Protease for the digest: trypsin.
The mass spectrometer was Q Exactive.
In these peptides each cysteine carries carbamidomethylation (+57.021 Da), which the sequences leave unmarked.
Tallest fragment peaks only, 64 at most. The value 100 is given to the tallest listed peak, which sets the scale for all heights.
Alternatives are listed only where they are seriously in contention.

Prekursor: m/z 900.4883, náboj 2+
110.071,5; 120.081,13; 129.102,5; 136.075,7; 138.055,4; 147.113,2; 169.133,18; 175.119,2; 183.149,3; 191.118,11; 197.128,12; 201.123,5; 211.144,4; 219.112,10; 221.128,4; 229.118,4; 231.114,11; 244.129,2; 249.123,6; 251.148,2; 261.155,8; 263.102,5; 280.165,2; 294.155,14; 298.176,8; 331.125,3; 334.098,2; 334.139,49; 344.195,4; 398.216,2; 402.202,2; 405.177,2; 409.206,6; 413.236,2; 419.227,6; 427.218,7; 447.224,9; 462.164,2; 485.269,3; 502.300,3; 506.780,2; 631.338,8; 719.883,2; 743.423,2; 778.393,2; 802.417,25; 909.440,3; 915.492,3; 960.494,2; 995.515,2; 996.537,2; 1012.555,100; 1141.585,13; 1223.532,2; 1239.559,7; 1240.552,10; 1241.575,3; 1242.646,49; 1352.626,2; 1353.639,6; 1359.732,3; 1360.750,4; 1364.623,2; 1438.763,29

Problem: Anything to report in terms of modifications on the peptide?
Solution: No modification to report.

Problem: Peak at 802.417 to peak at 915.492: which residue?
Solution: The two peaks differ by 113.075; this matches leucine or isoleucine (L/I), residue mass 113.084.

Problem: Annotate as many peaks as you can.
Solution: 120.081 imm(F), 169.133 internal PV-CO, 175.119 y1, 183.149 internal IP-CO, 197.128 internal PV, 201.123 internal VT, 211.144 internal IP, 221.128 a2, 231.114 b2-H2O, 249.123 b2, 280.165 internal PVT-H2O, 298.176 internal PVT, 344.195 b3-H2O, 427.218 internal PVTE, 506.780 y9++, 719.883 y13++, 802.417 y7, 915.492 y8, 995.515 y9-NH3, 1012.555 y9, 1141.585 y10, 1242.646 y11, 1438.763 y13

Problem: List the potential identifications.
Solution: FTIPVTEPLPSWSGIR
Estimated confidence: 0.99
Likely co-fragmented peptide: AFDLISNEMFEQINK (2+), giving 147.113 y1, 219.112 b2, 261.155 y2, 334.139 b3, 447.224 b4, 502.300 y4, 631.338 y5, 909.440 y7, 1239.559 y10